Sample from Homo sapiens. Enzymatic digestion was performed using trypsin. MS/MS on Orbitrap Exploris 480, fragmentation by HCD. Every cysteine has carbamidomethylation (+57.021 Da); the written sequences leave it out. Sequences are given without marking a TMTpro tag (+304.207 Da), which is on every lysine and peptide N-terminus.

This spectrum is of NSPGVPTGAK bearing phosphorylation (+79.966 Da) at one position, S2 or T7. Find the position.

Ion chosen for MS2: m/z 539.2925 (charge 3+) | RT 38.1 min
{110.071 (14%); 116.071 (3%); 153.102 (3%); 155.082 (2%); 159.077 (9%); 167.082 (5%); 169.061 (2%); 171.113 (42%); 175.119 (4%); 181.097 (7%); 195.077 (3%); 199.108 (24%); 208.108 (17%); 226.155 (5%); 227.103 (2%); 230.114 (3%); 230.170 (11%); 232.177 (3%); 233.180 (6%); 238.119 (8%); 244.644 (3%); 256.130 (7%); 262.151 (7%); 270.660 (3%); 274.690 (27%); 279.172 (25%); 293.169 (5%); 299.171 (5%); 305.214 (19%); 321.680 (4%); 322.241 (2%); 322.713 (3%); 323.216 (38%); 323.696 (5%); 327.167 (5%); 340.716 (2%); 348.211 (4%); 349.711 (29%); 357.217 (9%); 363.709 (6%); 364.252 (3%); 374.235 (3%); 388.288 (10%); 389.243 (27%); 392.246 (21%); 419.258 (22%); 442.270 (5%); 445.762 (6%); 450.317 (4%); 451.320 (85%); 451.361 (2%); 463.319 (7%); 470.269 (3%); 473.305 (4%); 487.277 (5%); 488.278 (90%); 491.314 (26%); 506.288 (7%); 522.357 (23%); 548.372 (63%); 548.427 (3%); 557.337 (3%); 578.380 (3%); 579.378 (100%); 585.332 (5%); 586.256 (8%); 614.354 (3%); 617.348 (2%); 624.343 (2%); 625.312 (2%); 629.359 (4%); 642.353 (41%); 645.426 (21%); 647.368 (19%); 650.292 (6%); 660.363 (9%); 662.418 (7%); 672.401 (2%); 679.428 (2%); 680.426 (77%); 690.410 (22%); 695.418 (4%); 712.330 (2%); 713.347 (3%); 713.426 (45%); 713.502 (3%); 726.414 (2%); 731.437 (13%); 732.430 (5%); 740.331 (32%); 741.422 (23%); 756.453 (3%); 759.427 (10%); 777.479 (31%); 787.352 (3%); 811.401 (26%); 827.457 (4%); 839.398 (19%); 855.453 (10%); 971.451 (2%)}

y4 at 680.426, b4 at 740.331 and y5 at 777.479 can be matched with the modification on S2, but not with it on T7. The modified site is S2, giving NS[Phospho]PGVPTGAK.

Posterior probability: 0.99
Fragment annotation: 155.082 int. PG; 159.077 int. TG; 171.113 int. PT-CO; 181.097 int. PT-H2O; 199.108 int. PT; 230.114 int. TGA; 238.119 int. PTG-H2O; 256.130 int. PTG; 305.214 tag ion; 327.167 int. PTGA; 340.716 y4^2; 389.243 y5^2; 419.258 b1; 451.320 y1; 488.278 b2-H3PO4; 522.357 y2; 579.378 y3; 585.332 b3-H3PO4; 586.256 b2; 642.353 b4-H3PO4; 662.418 y4-H2O; 680.426 y4; 712.330 a4; 740.331 b4; 741.422 b5-H3PO4; 777.479 y5; 811.401 a5; 839.398 b5